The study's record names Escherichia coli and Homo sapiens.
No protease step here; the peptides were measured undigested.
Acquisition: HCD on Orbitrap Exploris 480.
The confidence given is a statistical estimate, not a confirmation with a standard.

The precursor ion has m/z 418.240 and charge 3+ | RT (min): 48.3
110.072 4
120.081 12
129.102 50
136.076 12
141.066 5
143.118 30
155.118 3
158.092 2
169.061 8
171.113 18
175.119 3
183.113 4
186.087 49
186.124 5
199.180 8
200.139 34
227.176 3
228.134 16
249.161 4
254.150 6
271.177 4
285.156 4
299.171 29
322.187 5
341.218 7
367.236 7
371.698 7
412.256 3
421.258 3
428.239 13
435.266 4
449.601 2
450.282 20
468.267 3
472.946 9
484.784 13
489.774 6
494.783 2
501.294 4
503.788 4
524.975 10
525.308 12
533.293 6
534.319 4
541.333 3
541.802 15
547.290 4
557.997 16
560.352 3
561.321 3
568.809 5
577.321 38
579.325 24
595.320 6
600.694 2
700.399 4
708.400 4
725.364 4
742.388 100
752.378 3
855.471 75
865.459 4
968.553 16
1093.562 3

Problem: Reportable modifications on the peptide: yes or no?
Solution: No, there is none to report.

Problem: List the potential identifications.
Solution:
#1 VANLLYEKRF (99%)

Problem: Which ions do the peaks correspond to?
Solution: 742.388 [y5]; 855.471 [y6]; 186.087 [int AN]; 577.321 [y9 2+]; 200.139 [int NL-CO]; 143.118 [a2]; 299.171 [int ANL]; 579.325 [y4]; 450.282 [y3]; 171.113 [b2]; 968.553 [y7]; 228.134 [int NL]; 541.802 [y8 2+]; 428.239 [y6 2+]; 484.784 [y7 2+]; 120.081 [immonium F]; 136.076 [immonium Y]; 199.180 [int LL-CO]; 341.218 [int NLL]; 371.698 [y5 2+]; 533.293 [y8-NH3 2+]; 322.187 [y2]; 568.809 [y9-NH3 2+]; 285.156 [b3]; 725.364 [y5-NH3]; 412.256 [int ANLL]; 227.176 [int LL]; 158.092 [int AN-CO]

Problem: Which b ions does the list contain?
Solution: b2 and b3.